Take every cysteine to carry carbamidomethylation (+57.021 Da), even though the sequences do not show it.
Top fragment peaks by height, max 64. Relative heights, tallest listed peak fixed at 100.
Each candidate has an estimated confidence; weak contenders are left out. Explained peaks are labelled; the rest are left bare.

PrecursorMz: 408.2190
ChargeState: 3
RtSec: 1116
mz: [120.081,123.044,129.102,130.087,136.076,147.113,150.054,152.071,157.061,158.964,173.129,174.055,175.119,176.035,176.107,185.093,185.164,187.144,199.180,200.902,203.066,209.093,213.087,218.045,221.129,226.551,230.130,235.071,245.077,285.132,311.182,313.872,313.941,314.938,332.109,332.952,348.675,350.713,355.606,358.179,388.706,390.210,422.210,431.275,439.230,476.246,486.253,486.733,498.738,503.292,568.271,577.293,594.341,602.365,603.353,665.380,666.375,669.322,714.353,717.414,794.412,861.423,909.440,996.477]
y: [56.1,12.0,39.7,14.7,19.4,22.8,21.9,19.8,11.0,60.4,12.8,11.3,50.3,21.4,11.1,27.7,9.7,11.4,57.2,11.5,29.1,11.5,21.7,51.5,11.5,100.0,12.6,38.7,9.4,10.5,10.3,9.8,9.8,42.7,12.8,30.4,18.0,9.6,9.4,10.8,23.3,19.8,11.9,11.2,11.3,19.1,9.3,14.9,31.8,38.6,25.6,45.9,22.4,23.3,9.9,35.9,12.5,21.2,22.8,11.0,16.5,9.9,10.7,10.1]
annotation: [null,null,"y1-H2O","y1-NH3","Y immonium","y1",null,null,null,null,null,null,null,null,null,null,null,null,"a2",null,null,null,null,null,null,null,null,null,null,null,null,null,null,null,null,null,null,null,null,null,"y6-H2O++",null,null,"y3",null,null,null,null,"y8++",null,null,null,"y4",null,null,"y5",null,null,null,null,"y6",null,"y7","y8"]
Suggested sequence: LISDEAYQRK
Posterior probability: 0.99
Modified residues: none
Formula: C53H87N15O18
Precursor error: -0.1 ppm
Bonds covered: 7 of 9
Order not fixed by the main ion series: Q8-R9

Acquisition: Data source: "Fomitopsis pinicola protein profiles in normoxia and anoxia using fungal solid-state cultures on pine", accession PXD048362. The sample comes from Fomitopsis pinicola. Peptides were generated by digestion with trypsin. Which instrument? Orbitrap Exploris 480.